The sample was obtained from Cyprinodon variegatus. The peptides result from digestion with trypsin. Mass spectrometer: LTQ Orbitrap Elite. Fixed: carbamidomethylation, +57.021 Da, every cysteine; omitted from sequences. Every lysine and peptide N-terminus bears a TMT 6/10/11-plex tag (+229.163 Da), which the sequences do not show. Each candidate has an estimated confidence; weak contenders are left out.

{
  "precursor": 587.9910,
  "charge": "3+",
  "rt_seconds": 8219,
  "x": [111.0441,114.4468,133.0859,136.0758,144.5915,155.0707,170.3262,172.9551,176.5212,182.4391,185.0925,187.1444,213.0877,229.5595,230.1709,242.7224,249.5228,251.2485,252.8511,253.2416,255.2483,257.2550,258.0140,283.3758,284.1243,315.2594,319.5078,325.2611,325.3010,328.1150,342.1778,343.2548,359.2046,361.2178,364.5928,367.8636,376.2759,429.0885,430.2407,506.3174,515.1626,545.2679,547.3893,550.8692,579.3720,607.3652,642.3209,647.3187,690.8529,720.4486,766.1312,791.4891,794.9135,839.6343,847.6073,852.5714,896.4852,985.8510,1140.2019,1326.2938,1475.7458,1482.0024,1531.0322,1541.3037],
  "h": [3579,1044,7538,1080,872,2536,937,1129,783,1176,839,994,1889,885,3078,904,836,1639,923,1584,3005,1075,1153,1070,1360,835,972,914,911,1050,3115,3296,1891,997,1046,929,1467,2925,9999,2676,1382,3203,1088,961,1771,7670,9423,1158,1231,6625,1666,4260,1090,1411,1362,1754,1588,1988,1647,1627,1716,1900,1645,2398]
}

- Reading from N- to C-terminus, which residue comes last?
  R, that is, arginine.

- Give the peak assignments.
  359.2046	y3
430.2407	y4
545.2679	y5
642.3209	y6
343.2548	b1
506.3174	b2
607.3652	b3
720.4486	b4
791.4891	b5
342.1778	y3-NH3
315.2594	a1
579.3720	a3
185.0925	internal-PS
213.0877	internal-DP
284.1243	internal-PDA
328.1150	internal-DPD
136.0758	Imm-Y
230.1709	tag ion

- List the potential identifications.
  LYTLALTDPDAPSR, confident, 99%

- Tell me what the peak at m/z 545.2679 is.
  m/z 545.2679 is labelled y5, which refers to the last 5 residues (DAPSR), charge 1+.

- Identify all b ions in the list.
  b1, b2, b3, b4 and b5.

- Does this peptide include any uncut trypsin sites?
  No missed sites.